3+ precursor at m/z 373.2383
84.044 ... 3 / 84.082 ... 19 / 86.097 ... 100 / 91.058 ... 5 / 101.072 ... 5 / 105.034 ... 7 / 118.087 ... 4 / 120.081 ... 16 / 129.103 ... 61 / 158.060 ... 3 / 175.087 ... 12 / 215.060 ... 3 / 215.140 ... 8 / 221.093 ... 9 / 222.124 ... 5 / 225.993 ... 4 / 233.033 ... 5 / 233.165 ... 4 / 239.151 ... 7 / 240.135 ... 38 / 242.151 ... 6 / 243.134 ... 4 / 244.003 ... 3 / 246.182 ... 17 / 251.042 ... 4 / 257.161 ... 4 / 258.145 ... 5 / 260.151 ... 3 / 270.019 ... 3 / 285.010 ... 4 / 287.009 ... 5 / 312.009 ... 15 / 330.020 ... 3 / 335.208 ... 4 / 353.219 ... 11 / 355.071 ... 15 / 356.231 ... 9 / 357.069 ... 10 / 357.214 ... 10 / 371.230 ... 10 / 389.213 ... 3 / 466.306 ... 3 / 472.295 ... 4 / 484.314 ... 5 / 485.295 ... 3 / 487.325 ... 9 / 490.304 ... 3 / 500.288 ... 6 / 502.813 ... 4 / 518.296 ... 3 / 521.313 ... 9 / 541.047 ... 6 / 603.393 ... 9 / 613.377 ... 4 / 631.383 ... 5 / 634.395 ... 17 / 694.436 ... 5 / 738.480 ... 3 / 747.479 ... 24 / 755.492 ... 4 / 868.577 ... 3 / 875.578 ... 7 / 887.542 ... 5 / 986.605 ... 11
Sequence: LEKIFLQKV
Confidence in the match: 99%
Modifications: none
Molecular formula: C54H92N12O13
Share of listed intensity explained: 60%
Cleavages seen: 7 of 8
Measured neutral mass: 1116.693 Da
Order not fixed by the main ion series: L6-Q7
Fragment annotation: 118.09 = y(1) +V | 246.18 = y(2) +K | 487.33 = y(4) +LQ | 634.40 = y(5) +F | 747.48 = y(6) +I | 875.58 = y(7) +K | 502.81 = y(8)(2+) +E | 243.13 = b(2) +LE | 371.23 = b(3) +K | 484.31 = b(4) +I | 631.38 = b(5) +F | 356.23 = y(3)-H2O | 357.21 = y(3)-NH3 | 986.61 = y(8)-H2O | 353.22 = b(3)-H2O | 466.31 = b(4)-H2O | 613.38 = b(5)-H2O | 215.14 = a(2) | 603.39 = a(5) | 240.14 = int. EK-H2O | 242.15 = int. LQ | 257.16 = int. QK | 258.15 = int. EK | 518.30 = int. EKIF | 84.04 = imm. E-H2O | 84.08 = imm. K-NH3 | 86.10 = imm. L/I | 101.07 = imm. Q | 120.08 = imm. F

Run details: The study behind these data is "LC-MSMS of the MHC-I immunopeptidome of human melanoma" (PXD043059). Organism of origin: Homo sapiens. Sample conditions: extract: MHC class I immunoprecipitated peptides. Enzyme: none (no digestion step). The mass spectrometer was orbitrap.